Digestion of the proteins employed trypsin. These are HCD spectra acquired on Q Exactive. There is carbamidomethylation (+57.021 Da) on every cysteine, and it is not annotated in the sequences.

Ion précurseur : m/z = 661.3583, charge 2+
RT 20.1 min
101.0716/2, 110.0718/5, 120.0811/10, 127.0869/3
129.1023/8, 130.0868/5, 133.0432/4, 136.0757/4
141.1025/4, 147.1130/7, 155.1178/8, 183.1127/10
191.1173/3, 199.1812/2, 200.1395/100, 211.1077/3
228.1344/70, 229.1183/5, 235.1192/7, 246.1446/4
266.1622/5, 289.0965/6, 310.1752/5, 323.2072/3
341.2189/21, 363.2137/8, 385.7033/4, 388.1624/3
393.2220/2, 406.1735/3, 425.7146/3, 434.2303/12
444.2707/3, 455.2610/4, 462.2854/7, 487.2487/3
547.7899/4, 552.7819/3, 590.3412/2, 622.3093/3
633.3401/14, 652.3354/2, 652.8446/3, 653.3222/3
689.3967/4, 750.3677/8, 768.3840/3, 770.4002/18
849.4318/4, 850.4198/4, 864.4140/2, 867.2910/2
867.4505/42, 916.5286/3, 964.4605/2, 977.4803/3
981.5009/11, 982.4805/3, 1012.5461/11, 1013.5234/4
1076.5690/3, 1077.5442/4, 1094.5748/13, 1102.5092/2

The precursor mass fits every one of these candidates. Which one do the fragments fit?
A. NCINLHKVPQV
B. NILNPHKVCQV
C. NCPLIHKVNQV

Which one? B, NILNPHKVCQV. Matched fragment ions of the b and y series: 3 for A, 15 for B and 2 for C.

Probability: 0.99
Peaks accounted for: 101.07 (Q immonium), 110.07 (H immonium), 133.04 (C(cam) immonium), 200.14 (a2), 211.11 (b2-NH3), 228.13 (b2), 229.12 (y2-NH3), 235.12 (int. PH), 246.14 (y2), 266.16 (int. HK), 289.10 (int. CQ), 323.21 (b3-H2O), 341.22 (b3), 363.21 (int. PHK), 385.70 (y6++), 388.16 (y3-H2O), 406.17 (y3), 425.71 (y7-NH3++), 434.23 (y7++), 455.26 (b4), 462.29 (int. PHKV), 547.79 (y9++), 622.31 (int. PHKVC), 633.34 (y5), 652.84 (precursor-NH3++), 750.37 (int. PHKVCQ), 770.40 (y6), 850.42 (y7-NH3), 867.45 (y7), 916.53 (b8), 964.46 (y8-NH3), 981.50 (y8), 1076.57 (b9), 1077.54 (y9-NH3), 1094.57 (y9)